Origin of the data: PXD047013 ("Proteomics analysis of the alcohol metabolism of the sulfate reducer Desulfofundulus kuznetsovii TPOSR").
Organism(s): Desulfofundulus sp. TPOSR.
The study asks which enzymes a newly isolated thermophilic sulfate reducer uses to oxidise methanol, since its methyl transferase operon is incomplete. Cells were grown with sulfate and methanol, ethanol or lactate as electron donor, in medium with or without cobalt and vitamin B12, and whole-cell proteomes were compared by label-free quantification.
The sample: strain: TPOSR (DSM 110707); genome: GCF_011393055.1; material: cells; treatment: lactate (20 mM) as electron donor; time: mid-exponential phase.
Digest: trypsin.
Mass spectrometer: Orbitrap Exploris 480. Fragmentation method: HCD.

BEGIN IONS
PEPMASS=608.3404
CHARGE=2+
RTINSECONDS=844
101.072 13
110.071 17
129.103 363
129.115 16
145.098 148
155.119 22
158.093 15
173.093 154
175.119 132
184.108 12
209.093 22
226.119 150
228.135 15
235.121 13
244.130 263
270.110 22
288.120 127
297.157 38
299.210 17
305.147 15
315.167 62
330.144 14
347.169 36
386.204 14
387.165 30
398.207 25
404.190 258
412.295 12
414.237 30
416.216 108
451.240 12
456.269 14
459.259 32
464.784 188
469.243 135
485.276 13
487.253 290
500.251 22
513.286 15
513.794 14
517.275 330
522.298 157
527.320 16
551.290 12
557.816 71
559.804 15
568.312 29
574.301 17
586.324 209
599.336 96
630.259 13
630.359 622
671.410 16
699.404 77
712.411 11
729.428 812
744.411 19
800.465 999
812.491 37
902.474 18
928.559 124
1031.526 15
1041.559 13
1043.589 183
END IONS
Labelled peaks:
ion	m/z
y1 +R	175.119
y3 +GD	347.169
y4 +G	404.190
y5 +L	517.275
y6 +I	630.359
y7 +V	729.428
y8 +A	800.465
y9 +K	928.559
y9^2+	464.784
y10 +D	1043.589
y10^2+	522.298
y11^2+ +A	557.816
b2 +TA	173.093
b3 +D	288.120
b4 +K	416.216
b5 +A	487.253
b6 +V	586.324
b7 +I	699.404
b8 +L	812.491
b11 +GGD	1041.559
y1-NH3	158.093
y3-NH3	330.144
y4-NH3	387.165
y5-NH3	500.251
y9-NH3^2+	456.269
b3-H2O	270.110
b4-H2O	398.207
b5-H2O	469.243
b6-H2O	568.312
a2	145.098
a5	459.259
a7	671.410
p-H2O^2+	599.336
internal LGG	228.135
internal DK	244.130
internal KAV	299.210
internal ADK	315.167
internal ADKA	386.204
internal KAVI	412.295
internal DKAV	414.237
imm R	129.115
Putative peptide: TADKAVILGGDR
Chance of being right: 0.99
Next best: none
Mods: none | Chemical formula: C51H90N16O18 | Mass error: +3.6 ppm | Share of listed intensity explained: 87% | Backbone bonds with an ion: 10 of 11 | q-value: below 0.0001 | Protein: DRTGG domain-containing protein (SAMN02745219_01242, A0A1M6EMC6) | Location: 250-261